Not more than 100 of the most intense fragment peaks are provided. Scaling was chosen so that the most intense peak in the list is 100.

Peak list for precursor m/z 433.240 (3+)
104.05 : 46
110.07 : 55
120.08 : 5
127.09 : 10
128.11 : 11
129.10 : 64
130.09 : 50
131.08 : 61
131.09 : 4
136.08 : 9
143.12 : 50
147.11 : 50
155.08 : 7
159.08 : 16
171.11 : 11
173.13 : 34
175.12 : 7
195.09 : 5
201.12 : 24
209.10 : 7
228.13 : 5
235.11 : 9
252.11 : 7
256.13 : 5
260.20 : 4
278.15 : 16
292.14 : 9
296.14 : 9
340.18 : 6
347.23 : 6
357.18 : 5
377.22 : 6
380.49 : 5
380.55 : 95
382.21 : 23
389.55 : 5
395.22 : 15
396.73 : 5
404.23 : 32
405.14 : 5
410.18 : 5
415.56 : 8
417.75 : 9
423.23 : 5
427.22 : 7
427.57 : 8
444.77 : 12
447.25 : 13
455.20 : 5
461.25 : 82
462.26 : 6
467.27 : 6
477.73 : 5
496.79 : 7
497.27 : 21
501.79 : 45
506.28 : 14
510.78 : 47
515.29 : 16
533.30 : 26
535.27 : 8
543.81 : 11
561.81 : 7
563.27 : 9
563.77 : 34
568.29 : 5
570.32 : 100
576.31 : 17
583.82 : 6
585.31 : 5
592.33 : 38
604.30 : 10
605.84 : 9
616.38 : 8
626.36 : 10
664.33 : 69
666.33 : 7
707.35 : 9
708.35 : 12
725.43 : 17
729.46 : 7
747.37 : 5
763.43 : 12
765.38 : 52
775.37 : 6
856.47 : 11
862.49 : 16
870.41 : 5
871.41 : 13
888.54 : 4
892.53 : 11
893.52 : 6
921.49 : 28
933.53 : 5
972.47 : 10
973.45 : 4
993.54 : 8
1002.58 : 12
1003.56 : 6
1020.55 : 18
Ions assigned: immonium M (104.05), immonium H (110.07), y1-H2O (129.10), y1-NH3 (130.09), a2 (131.08), y1 (147.11), b2 (159.08), int(AH) (209.10), int(NI) (228.13), int(HN) (252.11), y2 (278.15), b3 (296.14), b6++ (340.18), y3 (377.22), y9+++ (380.55), b7++ (396.73), y10+++ (404.23), b4 (410.18), prec-NH3+++ (427.57), y7++ (444.77), b8++ (461.25), y8++ (501.79), b9++ (510.78), y9-NH3++ (561.81), y9++ (570.32), b10++ (576.31), y10++ (605.84), y7 (888.54), b8 (921.49), y8 (1002.58), b9 (1020.55)
Leading candidate: SAHNIRLEVMK (prob. 0.99)
PTMs: none | Elemental formula: C55H96N18O16S | Theoretical neutral mass: 1296.6972 Da | Backbone bonds with an ion: 9 of 10 | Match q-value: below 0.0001 | From protein: Acyl-(Acyl-carrier-protein) desaturase (Celly_1131, F0RFL1) | Observed mass: 1296.698 Da
Probable co-eluting peptide: VTMADSIK/2 at m/z 432.73, with b2 (201.12), y2 (260.20), y3 (347.23), y4 (462.26), y5 (533.30), y6 (664.33), y7 (765.38)

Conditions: Organisms in this study: Cellulophaga lytica and Pseudosulfitobacter pseudonitzschiae. Recorded for this sample: material: cells from agar colonies; medium: RMAR agar (1.2% agar). The enzyme used for digestion was trypsin. Tandem mass spectra were obtained on Orbitrap Exploris 480 by means of HCD fragmentation.